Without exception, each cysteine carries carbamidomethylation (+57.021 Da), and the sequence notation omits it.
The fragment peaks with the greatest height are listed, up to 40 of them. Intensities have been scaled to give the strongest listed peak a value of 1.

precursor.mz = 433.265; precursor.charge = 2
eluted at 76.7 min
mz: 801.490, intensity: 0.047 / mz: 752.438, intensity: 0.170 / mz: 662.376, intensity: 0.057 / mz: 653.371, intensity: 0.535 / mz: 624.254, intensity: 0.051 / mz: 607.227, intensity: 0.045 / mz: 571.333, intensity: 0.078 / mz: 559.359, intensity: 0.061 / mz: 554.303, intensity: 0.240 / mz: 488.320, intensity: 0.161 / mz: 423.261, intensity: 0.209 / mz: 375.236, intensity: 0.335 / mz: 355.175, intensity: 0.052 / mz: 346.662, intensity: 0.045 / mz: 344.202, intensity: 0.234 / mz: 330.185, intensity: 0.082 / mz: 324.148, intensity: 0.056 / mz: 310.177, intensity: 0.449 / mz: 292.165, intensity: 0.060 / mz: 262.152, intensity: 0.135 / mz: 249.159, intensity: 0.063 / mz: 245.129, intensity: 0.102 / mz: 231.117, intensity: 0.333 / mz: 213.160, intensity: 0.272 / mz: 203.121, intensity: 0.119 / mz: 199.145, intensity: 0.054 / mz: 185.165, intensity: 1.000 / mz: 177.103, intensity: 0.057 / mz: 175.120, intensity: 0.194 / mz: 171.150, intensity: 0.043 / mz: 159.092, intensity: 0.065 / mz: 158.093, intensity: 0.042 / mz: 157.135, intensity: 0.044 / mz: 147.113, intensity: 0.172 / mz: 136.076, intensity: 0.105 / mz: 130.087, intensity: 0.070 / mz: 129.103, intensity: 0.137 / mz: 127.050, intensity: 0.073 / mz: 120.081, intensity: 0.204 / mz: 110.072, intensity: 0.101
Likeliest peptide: LVVMLYK
Confidence: very strong
Mods: none; Elemental formula: C42H72N8O9S; Theoretical neutral mass: 864.5143 Da; Cleavages seen: 6 of 6; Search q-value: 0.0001; Residues the ladder does not order: none
Ions assigned: y1 147.113, y2 310.177, y3 423.261, y4 554.303, y5 653.371, y6 752.438, b2 213.160, y1-H2O 129.103, y1-NH3 130.087, y2-H2O 292.165, a2 185.165, internal VV-CO 171.150, internal VV 199.145, internal VM-CO 203.121, internal VM 231.117, internal VVM 330.185, internal VML 344.202, immonium Y 136.076
Looks chimeric with: GNWHELAILSR, charge 3, m/z 432.57; its peaks: y1 175.120, y2 262.152, y3 375.236, y4 488.320, y5 559.359, b5 624.254, y7 801.490

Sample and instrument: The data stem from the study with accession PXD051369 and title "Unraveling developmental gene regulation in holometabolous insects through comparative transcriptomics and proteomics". The specimen is from Bombyx mori. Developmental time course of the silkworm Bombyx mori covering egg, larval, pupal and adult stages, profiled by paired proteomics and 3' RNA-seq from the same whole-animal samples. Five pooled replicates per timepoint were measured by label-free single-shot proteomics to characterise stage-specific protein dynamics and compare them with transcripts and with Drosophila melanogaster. The peptides come from proteins digested with trypsin. Instrument used: Orbitrap Exploris 480. Fragmentation used: HCD.